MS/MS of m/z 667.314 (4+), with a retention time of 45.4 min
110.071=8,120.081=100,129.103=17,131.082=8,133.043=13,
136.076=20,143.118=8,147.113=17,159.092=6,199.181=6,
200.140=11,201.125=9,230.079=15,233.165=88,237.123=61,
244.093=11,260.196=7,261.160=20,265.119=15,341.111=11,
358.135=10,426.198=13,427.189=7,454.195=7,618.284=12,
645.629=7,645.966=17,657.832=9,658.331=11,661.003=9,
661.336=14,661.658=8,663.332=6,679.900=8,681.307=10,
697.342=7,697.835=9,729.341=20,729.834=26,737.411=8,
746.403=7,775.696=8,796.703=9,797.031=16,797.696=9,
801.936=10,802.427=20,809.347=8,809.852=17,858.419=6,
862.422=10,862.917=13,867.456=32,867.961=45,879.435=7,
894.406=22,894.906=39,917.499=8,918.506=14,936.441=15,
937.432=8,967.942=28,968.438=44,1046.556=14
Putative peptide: FIQDNIFGIC[Carbamidomethyl]PHM[Oxidation]TDDN[Deamidated]KDQLK
How sure: 75%
Other possibilities: FIQDNIFGIC[Carbamidomethyl]PHM[Oxidation]TDDNKDQ[Deamidated]LK (5%); another sequence or form (20%)
Annotation, assuming the first:
110.071=8 immonium H,120.081=100 immonium F,129.103=17 y1-H2O,131.082=8 ?,133.043=13 immonium C(cam),
136.076=20 ?,143.118=8 ?,147.113=17 y1,159.092=6 ?,199.181=6 ?,
200.140=11 ?,201.125=9 ?,230.079=15 internal DN,233.165=88 a2,237.123=61 ?,
244.093=11 internal QD,260.196=7 y2,261.160=20 b2,265.119=15 ?,341.111=11 ?,
358.135=10 internal QDN,426.198=13 ?,427.189=7 ?,454.195=7 ?,618.284=12 b5,
645.629=7 ?,645.966=17 y16+++,657.832=9 ?,658.331=11 ?,661.003=9 ?,
661.336=14 ?,661.658=8 ?,663.332=6 ?,679.900=8 ?,681.307=10 y11++,
697.342=7 ?,697.835=9 y12-CH4SO++,729.341=20 ?,729.834=26 y12++,737.411=8 ?,
746.403=7 y6,775.696=8 ?,796.703=9 ?,797.031=16 ?,797.696=9 ?,
801.936=10 ?,802.427=20 ?,809.347=8 ?,809.852=17 y13++,858.419=6 ?,
862.422=10 ?,862.917=13 ?,867.456=32 ?,867.961=45 ?,879.435=7 ?,
894.406=22 b15-H2O++,894.906=39 y15++,917.499=8 ?,918.506=14 ?,936.441=15 y16-CH4SO++,
937.432=8 ?,967.942=28 ?,968.438=44 y16++,1046.556=14 ?

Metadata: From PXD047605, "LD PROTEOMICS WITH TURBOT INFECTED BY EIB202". The analysed material came from Scophthalmus maximus. The proteins were cleaved with trypsin. Fragmentation was carried out by HCD, with Q Exactive HF as the instrument.